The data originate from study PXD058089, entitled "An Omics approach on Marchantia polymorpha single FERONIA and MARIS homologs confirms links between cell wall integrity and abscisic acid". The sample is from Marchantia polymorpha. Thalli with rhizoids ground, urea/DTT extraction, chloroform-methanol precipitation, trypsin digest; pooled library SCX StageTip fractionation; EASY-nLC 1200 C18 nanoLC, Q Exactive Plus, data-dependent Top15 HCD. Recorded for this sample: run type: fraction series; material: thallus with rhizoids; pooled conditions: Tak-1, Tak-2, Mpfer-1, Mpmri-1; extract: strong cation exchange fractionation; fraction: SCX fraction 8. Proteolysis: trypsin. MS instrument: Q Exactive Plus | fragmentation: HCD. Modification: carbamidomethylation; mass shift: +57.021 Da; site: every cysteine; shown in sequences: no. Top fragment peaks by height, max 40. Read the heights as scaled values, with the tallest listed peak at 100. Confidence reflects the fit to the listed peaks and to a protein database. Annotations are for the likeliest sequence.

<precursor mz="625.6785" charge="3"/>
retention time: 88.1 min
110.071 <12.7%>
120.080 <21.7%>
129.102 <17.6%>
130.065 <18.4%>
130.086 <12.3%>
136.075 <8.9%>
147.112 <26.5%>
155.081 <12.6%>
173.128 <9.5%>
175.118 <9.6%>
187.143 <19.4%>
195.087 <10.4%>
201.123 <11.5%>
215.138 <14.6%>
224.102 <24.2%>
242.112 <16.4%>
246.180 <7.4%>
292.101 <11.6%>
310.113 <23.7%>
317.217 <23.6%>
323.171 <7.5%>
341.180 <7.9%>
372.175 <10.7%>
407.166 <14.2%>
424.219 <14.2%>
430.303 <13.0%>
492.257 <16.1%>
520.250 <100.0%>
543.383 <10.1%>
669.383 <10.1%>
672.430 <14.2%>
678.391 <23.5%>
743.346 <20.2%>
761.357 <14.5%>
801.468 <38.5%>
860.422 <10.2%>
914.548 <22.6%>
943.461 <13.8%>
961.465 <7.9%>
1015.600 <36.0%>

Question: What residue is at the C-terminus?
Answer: The residue is lysine (K).

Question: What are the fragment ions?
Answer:
b5: 520.250
y7: 801.468
y9: 1015.600
y1: 147.112
PGS-H2O internal: 224.102
b3: 310.113
y3: 317.217
y13++: 678.391
y8: 914.548
b8-H2O: 743.346
TL-CO internal: 187.143
y1-H2O: 129.102
PGS internal: 242.112
a5: 492.257
TL internal: 215.138
b8: 761.357
b4: 407.166
y6: 672.430
b10-H2O: 943.461
y4: 430.303
imm. H: 110.071
PG internal: 155.081
y1-NH3: 130.086
b3-H2O: 292.101
VT internal: 201.123
b8-H2O++: 372.175
b2: 195.087
b9: 860.422
y5: 543.383
y13-H2O++: 669.383
VT-CO internal: 173.128
b10: 961.465
PGSV internal: 341.180
y2: 246.180

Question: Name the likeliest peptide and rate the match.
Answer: HGDPIPGSVTLEELIAVK
Conf.: 99%

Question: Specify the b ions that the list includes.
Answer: b2, b3, b4, b5, b8, b9 and b10.